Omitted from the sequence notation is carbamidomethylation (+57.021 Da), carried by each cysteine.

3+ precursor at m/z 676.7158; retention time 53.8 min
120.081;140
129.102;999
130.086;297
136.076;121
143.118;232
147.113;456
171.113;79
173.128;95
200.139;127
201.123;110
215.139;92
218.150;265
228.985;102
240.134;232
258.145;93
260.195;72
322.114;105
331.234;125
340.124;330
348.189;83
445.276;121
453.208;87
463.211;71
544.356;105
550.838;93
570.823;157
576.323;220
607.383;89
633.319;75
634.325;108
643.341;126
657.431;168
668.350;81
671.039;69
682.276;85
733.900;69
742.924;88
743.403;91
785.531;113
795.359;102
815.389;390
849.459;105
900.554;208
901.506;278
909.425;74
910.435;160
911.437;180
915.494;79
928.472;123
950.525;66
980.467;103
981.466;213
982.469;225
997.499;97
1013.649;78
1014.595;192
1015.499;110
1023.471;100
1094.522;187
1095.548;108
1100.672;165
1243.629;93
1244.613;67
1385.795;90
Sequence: MGIPE[+14.0157]SSVLSLIELLREK
Posterior probability: 0.35
Observed mass: 2027.126 Da
Assigned peaks:
y1-H2O 129.102
y1-NH3 130.086
y1 147.113
y2-H2O 258.145
y9(2+) 550.838
y10(2+) 607.383
precursor-NH3(3+) 671.039
b8 815.389
y7 900.554
b9 928.472
b10-H2O 997.499
y8 1013.649
b10 1015.499
y9 1100.672

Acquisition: Sample details: organism: Metallosphaera javensis and Candidatus Micrarchaeota ARM-1; material: whole cells; treatment: co-culture with symbiont ARM-1. The sample was digested using trypsin. Tandem mass spectra were obtained on Orbitrap Exploris 480 by means of HCD fragmentation.